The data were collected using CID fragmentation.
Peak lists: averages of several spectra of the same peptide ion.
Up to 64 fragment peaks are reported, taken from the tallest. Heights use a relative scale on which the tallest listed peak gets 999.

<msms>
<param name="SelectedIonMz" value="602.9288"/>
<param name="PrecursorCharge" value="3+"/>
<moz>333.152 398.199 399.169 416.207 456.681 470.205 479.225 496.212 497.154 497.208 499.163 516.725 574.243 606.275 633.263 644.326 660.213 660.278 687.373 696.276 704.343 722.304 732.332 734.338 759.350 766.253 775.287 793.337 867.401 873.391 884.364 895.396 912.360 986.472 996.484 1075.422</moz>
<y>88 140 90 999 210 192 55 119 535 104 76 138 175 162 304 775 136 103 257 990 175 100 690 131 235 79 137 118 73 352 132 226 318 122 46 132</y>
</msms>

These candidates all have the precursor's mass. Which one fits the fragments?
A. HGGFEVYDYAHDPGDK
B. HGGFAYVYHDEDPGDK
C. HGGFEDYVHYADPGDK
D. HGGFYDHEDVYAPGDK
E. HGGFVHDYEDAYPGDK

(B)

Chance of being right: 99%
What each peak is: 416.207 -> y(4) | 660.278 -> y(6) | 775.287 -> y(7) | 912.360 -> y(8) | 456.681 -> y(8) 2+ | 1075.422 -> y(9) | 399.169 -> b(4) | 470.205 -> b(5) | 633.263 -> b(6) | 732.332 -> b(7) | 895.396 -> b(8) | 516.725 -> b(9) 2+ | 574.243 -> b(10) 2+ | 696.276 -> b(12) 2+ | 398.199 -> y(4)-H2O | 704.343 -> a(7) | 867.401 -> a(8) | 333.152 -> int(GGFA) | 497.154 -> int(HDED)